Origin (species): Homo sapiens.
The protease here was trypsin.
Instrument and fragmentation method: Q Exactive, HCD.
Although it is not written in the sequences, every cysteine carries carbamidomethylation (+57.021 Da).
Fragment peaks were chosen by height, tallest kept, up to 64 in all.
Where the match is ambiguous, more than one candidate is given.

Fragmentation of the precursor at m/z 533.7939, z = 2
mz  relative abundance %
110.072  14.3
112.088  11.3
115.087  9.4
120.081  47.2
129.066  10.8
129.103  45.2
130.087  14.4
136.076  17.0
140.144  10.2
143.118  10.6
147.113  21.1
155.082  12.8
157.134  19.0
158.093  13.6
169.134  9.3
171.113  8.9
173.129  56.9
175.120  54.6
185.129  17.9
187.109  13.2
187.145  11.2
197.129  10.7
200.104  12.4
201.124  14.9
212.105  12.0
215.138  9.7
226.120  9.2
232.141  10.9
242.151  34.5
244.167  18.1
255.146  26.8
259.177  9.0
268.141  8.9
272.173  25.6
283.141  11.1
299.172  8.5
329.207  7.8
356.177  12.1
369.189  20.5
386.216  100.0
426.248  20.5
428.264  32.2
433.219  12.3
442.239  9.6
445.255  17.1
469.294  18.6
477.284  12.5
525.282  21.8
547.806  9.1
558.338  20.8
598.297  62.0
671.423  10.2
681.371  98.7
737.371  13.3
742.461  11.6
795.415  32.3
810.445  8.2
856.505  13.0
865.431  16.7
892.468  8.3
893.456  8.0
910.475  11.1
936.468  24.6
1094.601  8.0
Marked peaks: 175.120 (y1), 272.173 (y2), 386.216 (y3), 598.297 (y5), 185.129 (b2), 469.294 (b4), 681.371 (b6), 795.415 (b7), 892.468 (b8), 158.093 (y1-NH3), 255.146 (y2-NH3), 369.189 (y3-NH3), 737.371 (y6-NH3), 865.431 (y7-NH3), 433.219 (y7-NH3++), 936.468 (y8-NH3), 157.134 (a2), 525.282 (parent-NH3++), 200.104 (internal AQ), 212.105 (internal NP), 112.088 (immonium R-NH3)
Ranked matches:
- IAQRPDNPR - 99%
Elemental formula: C44H75N17O14
Calculated monoisotopic mass: 1065.5679 Da
Bond coverage: 5 of 8
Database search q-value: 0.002
Protein match: Drebrin (DBN1, Q16643)
Protein positions: 283-291
Cleavage: one end was not made by the enzyme